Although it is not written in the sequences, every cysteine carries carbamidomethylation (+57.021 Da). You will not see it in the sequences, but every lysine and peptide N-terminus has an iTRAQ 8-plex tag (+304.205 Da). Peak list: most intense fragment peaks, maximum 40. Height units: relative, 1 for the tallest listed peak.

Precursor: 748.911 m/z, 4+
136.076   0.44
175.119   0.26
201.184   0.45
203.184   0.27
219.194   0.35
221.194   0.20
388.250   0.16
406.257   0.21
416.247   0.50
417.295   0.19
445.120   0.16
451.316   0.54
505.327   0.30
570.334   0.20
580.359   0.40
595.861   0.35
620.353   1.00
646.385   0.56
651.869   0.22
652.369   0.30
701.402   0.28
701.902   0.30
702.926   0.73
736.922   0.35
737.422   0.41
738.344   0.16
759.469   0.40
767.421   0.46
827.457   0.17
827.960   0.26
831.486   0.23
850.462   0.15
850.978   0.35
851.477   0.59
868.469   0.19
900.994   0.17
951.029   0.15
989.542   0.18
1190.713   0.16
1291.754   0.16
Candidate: TVDFTQDSNYLLTGGQDKLLR
Match probability: 99%
Calculated monoisotopic mass: 2991.6127 Da | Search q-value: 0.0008 | Precursor neutral mass: 2991.615 Da | Order not fixed by the main ion series: Q6-Y10, G14-D17, K18-L20
Explained peaks:
- 136.076: imm. Y
- 175.119: y1
- 406.257: b1
- 417.295: y4(2+)
- 505.327: b2
- 595.861: y8(2+)
- 620.353: b3
- 646.385: y9(2+)
- 702.926: y10(2+)
- 759.469: y11(2+)
- 767.421: b4
- 850.462: b5-H2O
- 868.469: b5
- 1190.713: y8
- 1291.754: y9

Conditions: In terms of species, the sample is from Rattus rattus. Experimental condition: material: INS-1E insulinoma cells; strain: INS-1E. Digestion protease: trypsin. Instrument used: LTQ Orbitrap Velos. Fragmentation used: HCD.